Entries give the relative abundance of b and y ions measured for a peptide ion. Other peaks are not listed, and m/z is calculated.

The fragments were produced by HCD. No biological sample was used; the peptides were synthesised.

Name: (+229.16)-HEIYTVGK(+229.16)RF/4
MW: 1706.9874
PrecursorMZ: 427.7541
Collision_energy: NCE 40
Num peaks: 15
166.09 30 y1
184.12 180 b1²⁺
248.64 170 b2²⁺
305.18 20 b3²⁺
322.19 20 y2
367.23 999 b1
368.74 90 y4²⁺
418.27 150 y5²⁺
468.80 360 y6²⁺
496.27 749 b2
550.33 310 y7²⁺
606.87 30 y8²⁺
609.36 90 b3
736.47 20 y4
835.54 10 y5

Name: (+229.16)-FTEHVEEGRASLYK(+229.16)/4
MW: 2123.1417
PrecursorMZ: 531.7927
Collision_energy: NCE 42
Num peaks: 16
372.70 260 b4²⁺
376.28 579 y1
377.24 180 b1
478.29 380 b2
486.75 30 b6²⁺
512.31 220 y7²⁺
539.34 270 y2
576.83 190 y8²⁺
607.33 999 b3
641.35 470 y9²⁺
652.42 40 y3
690.89 280 y10²⁺
739.46 110 y4
744.39 120 b4
759.42 60 y11²⁺
810.49 90 y5

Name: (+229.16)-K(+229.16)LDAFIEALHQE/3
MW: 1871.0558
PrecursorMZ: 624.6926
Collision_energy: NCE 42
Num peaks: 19
148.06 40 y1
276.12 60 y2
294.22 40 b1²⁺
350.76 20 b2²⁺
408.27 659 b3²⁺
413.18 110 y3
443.79 290 b4²⁺
517.33 839 b5²⁺
573.87 529 b6²⁺
587.43 40 b1
638.39 999 b7²⁺
673.91 400 b8²⁺
730.45 20 b9²⁺
815.54 60 b3
886.58 50 b4
1033.64 70 b5
1146.73 20 b6
1275.77 50 b7
1346.81 30 b8

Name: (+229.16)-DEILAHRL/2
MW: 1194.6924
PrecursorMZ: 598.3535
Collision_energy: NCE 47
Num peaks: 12
132.10 20 y1
288.20 140 y2
345.20 450 b1
425.26 90 y3
474.24 999 b2
496.30 130 y4
587.32 839 b3
609.38 170 y5
700.41 659 b4
722.47 70 y6
771.45 300 b5
851.51 120 y7

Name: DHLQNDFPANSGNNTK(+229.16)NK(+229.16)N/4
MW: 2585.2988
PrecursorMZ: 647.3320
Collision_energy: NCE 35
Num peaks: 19
133.06 999 y1
253.09 507 b2
362.16 92 b6²⁺
366.18 338 b3
481.31 200 y4²⁺
494.24 184 b4
572.98 184 y12³⁺
588.86 169 y6²⁺
604.36 154 y3
608.28 123 b5
645.88 215 y7²⁺
674.39 446 y8²⁺
717.91 430 y9²⁺
723.31 830 b6
774.93 615 y10²⁺
810.45 461 y11²⁺
824.43 184 y18³⁺
858.97 338 y12²⁺
870.37 476 b7

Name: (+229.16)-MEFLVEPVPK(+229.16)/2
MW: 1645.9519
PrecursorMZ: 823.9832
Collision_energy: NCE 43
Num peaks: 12
361.21 170 b1
376.28 110 y1
473.33 999 y2
490.25 410 b2
572.40 20 y3
637.32 390 b3
669.45 100 y4
750.41 330 b4
798.49 20 y5
849.47 150 b5
978.52 100 b6
1075.57 20 b7

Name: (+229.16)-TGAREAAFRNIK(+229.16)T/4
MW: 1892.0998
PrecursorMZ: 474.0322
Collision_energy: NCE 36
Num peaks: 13
308.19 599 b4²⁺
372.71 200 b5²⁺
388.24 599 b2
397.23 400 b9³⁺
435.24 400 b10³⁺
443.75 799 b7²⁺
459.28 799 b3
477.32 999 y2
504.31 400 y6²⁺
517.29 599 b8²⁺
539.83 799 y7²⁺
575.35 999 y8²⁺
639.87 599 y9²⁺

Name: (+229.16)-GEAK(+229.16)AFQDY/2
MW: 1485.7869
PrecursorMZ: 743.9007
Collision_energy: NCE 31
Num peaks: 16
182.08 20 y1
287.19 30 b1
416.23 100 b2
422.77 110 b4²⁺
425.17 10 y3
458.29 130 b5²⁺
487.27 40 b3
531.82 200 b6²⁺
595.85 290 b7²⁺
653.36 999 b8²⁺
844.53 20 b4
915.57 20 b5
1000.53 20 y6
1062.63 20 b6
1071.57 40 y7
1200.61 10 y8

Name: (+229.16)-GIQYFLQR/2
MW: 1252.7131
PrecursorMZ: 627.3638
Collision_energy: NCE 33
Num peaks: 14
175.12 999 y1
287.19 230 b1
303.18 100 y2
400.28 240 b2
416.26 60 y3
528.33 330 b3
563.33 70 y4
691.40 380 b4
726.39 60 y5
838.47 310 b5
854.45 90 y6
951.55 180 b6
967.54 40 y7
1079.61 120 b7

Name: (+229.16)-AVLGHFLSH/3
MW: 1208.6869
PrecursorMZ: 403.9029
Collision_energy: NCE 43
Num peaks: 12
156.08 809 y1
243.11 340 y2
301.21 999 b1
320.66 10 y5²⁺
354.22 40 b5²⁺
356.19 50 y3
400.28 919 b2
455.25 20 y8²⁺
503.26 40 y4
513.36 390 b3
570.38 699 b4
707.44 20 b5